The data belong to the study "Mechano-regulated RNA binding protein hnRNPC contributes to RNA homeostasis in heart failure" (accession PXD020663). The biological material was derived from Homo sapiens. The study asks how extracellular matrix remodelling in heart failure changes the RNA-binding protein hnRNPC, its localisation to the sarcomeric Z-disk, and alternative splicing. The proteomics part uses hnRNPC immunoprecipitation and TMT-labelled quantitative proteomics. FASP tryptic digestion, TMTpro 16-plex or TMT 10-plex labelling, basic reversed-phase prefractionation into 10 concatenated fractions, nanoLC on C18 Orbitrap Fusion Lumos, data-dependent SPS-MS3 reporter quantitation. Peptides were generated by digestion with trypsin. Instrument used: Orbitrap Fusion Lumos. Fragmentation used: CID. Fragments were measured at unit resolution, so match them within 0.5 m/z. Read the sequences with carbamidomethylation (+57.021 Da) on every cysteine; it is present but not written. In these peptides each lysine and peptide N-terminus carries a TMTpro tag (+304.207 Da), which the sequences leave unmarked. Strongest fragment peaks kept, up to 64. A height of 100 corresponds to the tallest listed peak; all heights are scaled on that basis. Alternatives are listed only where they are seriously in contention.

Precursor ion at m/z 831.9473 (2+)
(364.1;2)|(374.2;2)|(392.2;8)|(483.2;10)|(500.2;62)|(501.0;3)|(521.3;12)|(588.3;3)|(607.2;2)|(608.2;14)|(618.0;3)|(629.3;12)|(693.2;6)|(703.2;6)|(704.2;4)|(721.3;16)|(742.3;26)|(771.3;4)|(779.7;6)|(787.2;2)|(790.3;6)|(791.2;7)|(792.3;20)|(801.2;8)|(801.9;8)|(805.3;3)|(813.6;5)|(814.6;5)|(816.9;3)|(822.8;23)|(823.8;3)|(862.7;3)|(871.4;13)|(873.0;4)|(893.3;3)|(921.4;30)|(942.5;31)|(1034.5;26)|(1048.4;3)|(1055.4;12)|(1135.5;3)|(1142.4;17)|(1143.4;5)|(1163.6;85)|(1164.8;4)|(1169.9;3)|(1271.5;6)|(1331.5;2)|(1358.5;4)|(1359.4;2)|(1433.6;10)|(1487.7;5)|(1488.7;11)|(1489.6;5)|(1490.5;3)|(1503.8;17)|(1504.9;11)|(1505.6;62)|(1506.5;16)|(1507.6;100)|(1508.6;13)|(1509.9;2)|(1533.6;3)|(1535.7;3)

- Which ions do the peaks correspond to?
  364.1 (a(1)+), 392.2 (b(1)+), 483.2 (y(4)-NH3+), 500.2 (y(4)+), 521.3 (b(2)+), 608.2 (b(3)+), 629.3 (y(5)+), 721.3 (b(4)+), 742.3 (y(6)+), 792.3 (b(5)+), 822.8 (precursor-H2O++), 871.4 (y(7)+), 921.4 (b(6)+), 942.5 (y(8)+), 1034.5 (b(7)+), 1055.4 (y(9)+), 1135.5 (a(8)+), 1142.4 (y(10)+), 1143.4 (y(10)+ M+1), 1163.6 (b(8)+), 1271.5 (y(11)+), 1488.7 (b(11)+), 1489.6 (b(11)+ M+1)

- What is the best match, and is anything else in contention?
  SESIAEIEPVER [near certain]

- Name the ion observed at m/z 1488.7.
  m/z 1488.7, ion b(11)+, the first 11 residues (SESIAEIEPVE), charge 1+.

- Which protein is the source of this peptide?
  Titin (TTN, Q8WZ42), residues 30356 to 30367.

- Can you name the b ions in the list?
  b1, b2, b3, b4, b5, b6, b7, b8 and b11.

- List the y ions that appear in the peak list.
  y4, y5, y6, y7, y8, y9, y10 and y11.